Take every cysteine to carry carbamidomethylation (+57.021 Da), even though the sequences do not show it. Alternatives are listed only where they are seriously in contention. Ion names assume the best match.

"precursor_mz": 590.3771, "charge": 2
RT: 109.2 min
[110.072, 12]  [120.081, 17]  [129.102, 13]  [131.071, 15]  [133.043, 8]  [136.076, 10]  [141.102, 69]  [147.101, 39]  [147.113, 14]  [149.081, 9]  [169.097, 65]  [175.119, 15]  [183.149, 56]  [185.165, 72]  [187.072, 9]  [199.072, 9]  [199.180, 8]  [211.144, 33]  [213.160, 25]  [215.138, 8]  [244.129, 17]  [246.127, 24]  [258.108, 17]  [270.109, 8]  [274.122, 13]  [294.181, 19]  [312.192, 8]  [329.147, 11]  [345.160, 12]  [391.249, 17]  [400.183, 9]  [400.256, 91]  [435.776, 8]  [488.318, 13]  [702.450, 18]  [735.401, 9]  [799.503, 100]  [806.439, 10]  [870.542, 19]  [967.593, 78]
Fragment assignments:
799.503 y7
400.256 y7++
967.593 y9
185.165 a2
141.102 PA-CO internal
169.097 PA internal
183.149 PI-CO internal
211.144 PI internal
213.160 b2
870.542 y8
294.181 PIT-H2O internal
702.450 y6
391.249 y7-H2O++
175.119 y1
488.318 y4
215.138 IT internal
435.776 y8++
312.192 PIT internal
Rank 1: IVPAPITVTLR, probability 99%
Formula: C55H98N14O14
Calculated mass: 1178.7387 Da
Precursor error: +0.8 ppm
Bond coverage: 6 of 10
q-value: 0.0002
Taxon: Chlamydomonas reinhardtii
Neutral mass: 1178.740 Da

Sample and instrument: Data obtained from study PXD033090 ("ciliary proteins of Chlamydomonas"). The origin of the sample is Chlamydomonas reinhardtii. Conditions of this sample: strain: 21gr (CC-1690, mt+); genotype: wild type; material: cilia. Cleavage enzyme: trypsin. Fragmentation: HCD; instrument: Q Exactive HF.